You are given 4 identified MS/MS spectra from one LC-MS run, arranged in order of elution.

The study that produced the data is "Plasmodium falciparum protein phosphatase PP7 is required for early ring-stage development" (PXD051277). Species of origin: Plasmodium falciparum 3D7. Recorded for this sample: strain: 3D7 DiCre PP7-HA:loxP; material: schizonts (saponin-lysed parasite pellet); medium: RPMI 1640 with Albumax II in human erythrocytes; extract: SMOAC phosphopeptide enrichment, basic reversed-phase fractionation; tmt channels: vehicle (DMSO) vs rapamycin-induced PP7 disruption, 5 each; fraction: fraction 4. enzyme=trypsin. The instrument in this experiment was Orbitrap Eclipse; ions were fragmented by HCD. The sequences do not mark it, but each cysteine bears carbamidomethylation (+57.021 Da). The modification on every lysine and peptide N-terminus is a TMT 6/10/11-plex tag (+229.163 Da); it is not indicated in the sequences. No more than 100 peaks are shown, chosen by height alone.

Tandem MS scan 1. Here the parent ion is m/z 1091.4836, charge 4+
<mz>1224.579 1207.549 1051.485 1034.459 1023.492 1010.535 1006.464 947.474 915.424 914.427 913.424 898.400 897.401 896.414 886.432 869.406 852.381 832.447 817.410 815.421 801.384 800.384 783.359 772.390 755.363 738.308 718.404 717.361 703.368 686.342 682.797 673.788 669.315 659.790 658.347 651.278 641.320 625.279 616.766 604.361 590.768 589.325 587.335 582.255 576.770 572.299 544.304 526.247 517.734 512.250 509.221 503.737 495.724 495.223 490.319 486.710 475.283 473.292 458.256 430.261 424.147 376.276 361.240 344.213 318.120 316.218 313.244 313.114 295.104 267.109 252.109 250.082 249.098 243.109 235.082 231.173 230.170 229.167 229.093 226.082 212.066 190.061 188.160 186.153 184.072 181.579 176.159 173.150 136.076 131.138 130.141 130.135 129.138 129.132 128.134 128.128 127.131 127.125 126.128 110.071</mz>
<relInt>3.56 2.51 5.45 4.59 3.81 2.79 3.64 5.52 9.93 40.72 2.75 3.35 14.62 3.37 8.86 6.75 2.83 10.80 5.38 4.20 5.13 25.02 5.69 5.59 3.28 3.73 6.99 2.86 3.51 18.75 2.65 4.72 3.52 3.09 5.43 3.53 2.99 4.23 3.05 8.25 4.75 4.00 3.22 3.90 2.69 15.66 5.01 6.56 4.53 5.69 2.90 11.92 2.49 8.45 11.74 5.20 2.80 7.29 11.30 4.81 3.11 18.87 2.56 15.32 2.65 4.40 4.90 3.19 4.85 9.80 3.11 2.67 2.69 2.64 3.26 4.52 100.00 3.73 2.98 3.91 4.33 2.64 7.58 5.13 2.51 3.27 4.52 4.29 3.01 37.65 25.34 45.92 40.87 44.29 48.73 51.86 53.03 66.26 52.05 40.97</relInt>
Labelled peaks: [(376.276, "y1 +K"), (490.319, "y2 +N"), (604.361, "y3 +N"), (718.404, "y4 +N"), (832.447, "y5 +N"), (947.474, "y6 +D"), (1224.579, "y8 +NY"), (344.213, "b1 +N"), (458.256, "b2 +N"), (572.299, "b3 +N"), (686.342, "b4 +N"), (800.384, "b5 +N"), (914.427, "b6 +N"), (1051.485, "b7 +H"), (526.247, "b7++"), (590.768, "b8++ +E"), (473.292, "y2-NH3"), (587.335, "y3-NH3"), (815.421, "y5-NH3"), (1207.549, "y8-NH3"), (669.315, "b4-NH3"), (783.359, "b5-NH3"), (896.414, "b6-H2O"), (897.401, "b6-NH3"), (1034.459, "b7-NH3"), (517.734, "b7-NH3++"), (582.255, "b8-NH3++"), (625.279, "b9-H3PO4++"), (316.218, "a1"), (430.261, "a2"), (544.304, "a3"), (658.347, "a4"), (772.390, "a5"), (886.432, "a6"), (1023.492, "a7"), (229.093, "int. NN"), (243.109, "int. NQ"), (249.098, "int. HE-H2O"), (252.109, "int. NH"), (267.109, "int. HE"), (717.361, "int. KDED"), (110.071, "H immonium"), (136.076, "Y immonium"), (230.170, "cleaved tag"), (126.128, "reporter ion"), (127.125, "reporter ion"), (127.131, "reporter ion"), (128.128, "reporter ion"), (128.134, "reporter ion"), (129.132, "reporter ion"), (129.138, "reporter ion"), (130.135, "reporter ion"), (130.141, "reporter ion"), (131.138, "reporter ion"), (231.173, "cleaved tag M+1"), (801.384, "b5 M+1"), (898.400, "b6-NH3 M+1"), (915.424, "b6 M+1")]
First choice: NNNNNNHES[+79.9663]NEENQNSFIKDEDNYDNNNNK, high, 90%; alternatively NNNNNNHESNEENQNS[+79.9663]FIKDEDNYDNNNNK, very low, 5%
The doubt is over which residue is modified.
Error: +0.0 ppm; Explained intensity: 85%

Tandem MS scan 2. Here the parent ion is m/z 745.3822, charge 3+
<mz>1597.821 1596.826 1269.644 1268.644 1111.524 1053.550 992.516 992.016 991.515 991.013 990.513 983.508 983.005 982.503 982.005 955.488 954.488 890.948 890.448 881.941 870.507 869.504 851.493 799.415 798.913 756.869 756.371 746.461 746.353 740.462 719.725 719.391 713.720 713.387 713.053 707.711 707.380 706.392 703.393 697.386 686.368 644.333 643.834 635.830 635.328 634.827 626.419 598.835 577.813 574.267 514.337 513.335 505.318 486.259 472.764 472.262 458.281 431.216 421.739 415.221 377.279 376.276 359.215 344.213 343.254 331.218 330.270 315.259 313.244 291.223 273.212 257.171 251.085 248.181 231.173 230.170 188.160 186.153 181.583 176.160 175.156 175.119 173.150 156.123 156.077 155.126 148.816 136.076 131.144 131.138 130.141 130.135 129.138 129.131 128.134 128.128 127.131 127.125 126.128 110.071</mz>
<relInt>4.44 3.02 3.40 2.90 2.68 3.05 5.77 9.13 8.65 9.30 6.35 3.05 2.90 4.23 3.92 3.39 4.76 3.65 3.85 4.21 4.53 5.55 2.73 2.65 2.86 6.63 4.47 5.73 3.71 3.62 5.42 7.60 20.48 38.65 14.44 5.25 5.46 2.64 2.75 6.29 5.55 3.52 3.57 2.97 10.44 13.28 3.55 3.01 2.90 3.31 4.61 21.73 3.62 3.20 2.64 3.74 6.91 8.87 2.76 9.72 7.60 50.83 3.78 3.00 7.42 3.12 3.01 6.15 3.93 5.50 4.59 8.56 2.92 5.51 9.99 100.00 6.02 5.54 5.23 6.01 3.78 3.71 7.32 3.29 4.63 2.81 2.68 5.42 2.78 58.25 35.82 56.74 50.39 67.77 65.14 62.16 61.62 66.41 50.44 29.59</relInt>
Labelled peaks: [(376.276, "y1 +K"), (513.335, "y2 +H"), (257.171, "y2++"), (626.419, "y3 +L"), (740.462, "y4 +N"), (869.504, "y5 +E"), (343.254, "b1 +L"), (851.493, "y5-H2O"), (1053.550, "y7-H3PO4"), (315.259, "a1"), (110.071, "H immonium"), (230.170, "cleaved tag"), (126.128, "reporter ion"), (127.125, "reporter ion"), (127.131, "reporter ion"), (128.128, "reporter ion"), (128.134, "reporter ion"), (129.131, "reporter ion"), (129.138, "reporter ion"), (130.135, "reporter ion"), (130.141, "reporter ion"), (131.138, "reporter ion"), (131.144, "reporter ion"), (231.173, "cleaved tag M+1"), (377.279, "y1 M+1"), (514.337, "y2 M+1"), (870.507, "y5 M+1")]
First choice: LNNNRELS[+79.9663]DENLHK, very high, 99%
Error: -0.5 ppm; Explained intensity: 68%

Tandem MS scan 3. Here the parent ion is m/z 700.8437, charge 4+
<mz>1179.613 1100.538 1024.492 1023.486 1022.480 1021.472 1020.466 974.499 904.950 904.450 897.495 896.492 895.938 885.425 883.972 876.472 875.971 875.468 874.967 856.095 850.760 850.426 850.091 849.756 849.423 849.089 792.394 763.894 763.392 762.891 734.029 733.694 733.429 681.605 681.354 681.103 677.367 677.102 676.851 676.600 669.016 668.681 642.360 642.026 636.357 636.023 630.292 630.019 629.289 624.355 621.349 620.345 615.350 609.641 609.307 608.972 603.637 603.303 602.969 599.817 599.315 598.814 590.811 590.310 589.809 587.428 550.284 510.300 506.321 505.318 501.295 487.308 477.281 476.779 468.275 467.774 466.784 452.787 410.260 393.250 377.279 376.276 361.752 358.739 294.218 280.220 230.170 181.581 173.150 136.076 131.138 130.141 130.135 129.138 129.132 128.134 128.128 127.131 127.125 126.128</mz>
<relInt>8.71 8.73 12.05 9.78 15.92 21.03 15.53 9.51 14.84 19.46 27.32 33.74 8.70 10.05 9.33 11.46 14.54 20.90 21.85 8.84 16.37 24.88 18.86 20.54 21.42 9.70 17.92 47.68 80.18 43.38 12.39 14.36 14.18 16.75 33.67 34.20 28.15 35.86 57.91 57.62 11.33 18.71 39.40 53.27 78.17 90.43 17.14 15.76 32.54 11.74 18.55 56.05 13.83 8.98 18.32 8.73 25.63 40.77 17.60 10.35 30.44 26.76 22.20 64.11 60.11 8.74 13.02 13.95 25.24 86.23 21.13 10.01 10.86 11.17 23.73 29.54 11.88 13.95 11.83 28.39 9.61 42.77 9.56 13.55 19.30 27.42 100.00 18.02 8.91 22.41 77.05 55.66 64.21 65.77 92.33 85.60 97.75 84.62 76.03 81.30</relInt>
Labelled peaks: [(376.276, "y1 +K"), (505.318, "y2 +E"), (620.345, "y3 +D"), (733.429, "y4 +I"), (896.492, "y5 +Y"), (762.891, "y10++"), (587.428, "b1 +K"), (294.218, "b1++"), (487.308, "y2-H2O"), (410.260, "b3-H3PO4++"), (467.774, "b4-H3PO4++"), (589.809, "b6-H3PO4++"), (136.076, "Y immonium"), (230.170, "cleaved tag"), (126.128, "reporter ion"), (127.125, "reporter ion"), (127.131, "reporter ion"), (128.128, "reporter ion"), (128.134, "reporter ion"), (129.132, "reporter ion"), (129.138, "reporter ion"), (130.135, "reporter ion"), (130.141, "reporter ion"), (131.138, "reporter ion"), (377.279, "y1 M+1"), (468.275, "b4-H3PO4++ M+1"), (506.321, "y2 M+1"), (590.310, "b6-H3PO4++ M+1"), (590.811, "b6-H3PO4++ M+2"), (621.349, "y3 M+1"), (897.495, "y5 M+1")]
First choice: KYS[+79.9663]DEDIRDEDYIDEK, very high, 99%
Error: -0.1 ppm; Explained intensity: 49%

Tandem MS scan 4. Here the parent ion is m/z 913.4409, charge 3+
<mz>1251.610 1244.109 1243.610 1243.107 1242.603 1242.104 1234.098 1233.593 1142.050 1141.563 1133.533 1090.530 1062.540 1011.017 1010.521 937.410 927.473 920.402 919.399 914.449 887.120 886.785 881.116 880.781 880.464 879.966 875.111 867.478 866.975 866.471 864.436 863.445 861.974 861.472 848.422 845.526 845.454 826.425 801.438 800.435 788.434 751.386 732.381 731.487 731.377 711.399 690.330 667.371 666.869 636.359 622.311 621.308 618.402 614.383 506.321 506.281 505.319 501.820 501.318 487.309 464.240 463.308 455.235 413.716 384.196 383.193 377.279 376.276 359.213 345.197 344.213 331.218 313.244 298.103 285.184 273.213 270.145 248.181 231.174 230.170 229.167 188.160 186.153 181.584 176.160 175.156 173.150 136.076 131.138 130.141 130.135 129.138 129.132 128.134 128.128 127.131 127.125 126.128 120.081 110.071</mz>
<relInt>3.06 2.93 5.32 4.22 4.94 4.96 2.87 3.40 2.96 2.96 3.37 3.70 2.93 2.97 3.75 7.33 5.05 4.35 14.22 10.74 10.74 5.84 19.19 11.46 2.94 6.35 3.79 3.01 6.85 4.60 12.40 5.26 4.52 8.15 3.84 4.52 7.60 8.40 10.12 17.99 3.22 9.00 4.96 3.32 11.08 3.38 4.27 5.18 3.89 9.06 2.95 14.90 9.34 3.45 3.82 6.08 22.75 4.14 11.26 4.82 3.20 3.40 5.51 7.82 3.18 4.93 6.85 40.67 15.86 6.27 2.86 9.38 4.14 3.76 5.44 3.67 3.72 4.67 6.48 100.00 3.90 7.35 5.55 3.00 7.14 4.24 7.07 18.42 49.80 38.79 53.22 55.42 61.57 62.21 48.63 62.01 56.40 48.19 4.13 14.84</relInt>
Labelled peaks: [(376.276, "y1 +K"), (505.319, "y2 +E"), (618.402, "y3 +I"), (731.487, "y4 +I"), (845.526, "y5 +N"), (501.318, "y6++ +R"), (861.472, "y12++"), (359.213, "b1 +E"), (506.281, "b2 +F"), (621.308, "b3 +D"), (487.309, "y2-H2O"), (1010.521, "y15-H3PO4++"), (1141.563, "y17-H3PO4++"), (690.330, "b4-H3PO4"), (919.399, "b6-H3PO4"), (1133.533, "b8-H3PO4"), (331.218, "a1"), (880.781, "p-H3PO4+++"), (120.081, "F immonium"), (136.076, "Y immonium"), (230.170, "cleaved tag"), (126.128, "reporter ion"), (127.125, "reporter ion"), (127.131, "reporter ion"), (128.128, "reporter ion"), (128.134, "reporter ion"), (129.132, "reporter ion"), (129.138, "reporter ion"), (130.135, "reporter ion"), (130.141, "reporter ion"), (131.138, "reporter ion"), (231.174, "cleaved tag M+1"), (377.279, "y1 M+1"), (501.820, "y6++ M+1"), (506.321, "y2 M+1"), (622.311, "b3 M+1"), (861.974, "y12++ M+1"), (881.116, "p-H3PO4+++ M+1"), (920.402, "b6-H3PO4 M+1"), (1011.017, "y15-H3PO4++ M+1")]
First choice: EFDS[+79.9663]NDITNYNDRNIIEK, very high, 98%
Error: +0.2 ppm; Explained intensity: 73%